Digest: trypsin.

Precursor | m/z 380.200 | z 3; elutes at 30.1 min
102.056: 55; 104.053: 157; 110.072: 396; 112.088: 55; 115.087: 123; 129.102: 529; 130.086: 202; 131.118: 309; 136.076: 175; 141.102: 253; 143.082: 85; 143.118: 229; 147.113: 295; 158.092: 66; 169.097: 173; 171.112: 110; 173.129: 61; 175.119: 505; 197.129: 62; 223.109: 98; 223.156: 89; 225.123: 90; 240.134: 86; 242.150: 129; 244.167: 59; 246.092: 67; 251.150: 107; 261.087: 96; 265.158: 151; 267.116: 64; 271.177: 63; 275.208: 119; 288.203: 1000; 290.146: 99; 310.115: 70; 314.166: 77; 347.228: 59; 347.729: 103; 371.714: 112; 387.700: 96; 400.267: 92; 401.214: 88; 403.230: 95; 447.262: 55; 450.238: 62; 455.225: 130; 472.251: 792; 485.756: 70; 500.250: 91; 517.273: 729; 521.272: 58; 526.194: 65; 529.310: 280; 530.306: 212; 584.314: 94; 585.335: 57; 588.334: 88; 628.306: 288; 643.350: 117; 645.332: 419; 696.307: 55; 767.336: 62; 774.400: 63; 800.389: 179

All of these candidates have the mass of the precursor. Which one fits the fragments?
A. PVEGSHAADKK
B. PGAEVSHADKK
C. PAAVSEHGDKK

PAAVSEHGDKK, labeled C.

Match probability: 99%
Ions assigned:
102.056: imm. E
110.072: imm. H
129.102: y1-18
130.086: y1-17
141.102: a2
147.113: y1
169.097: b2
240.134: b3
275.208: y2
447.262: y4
450.238: y8^2
485.756: y9^2
521.272: y10^2
584.314: y5
800.389: y7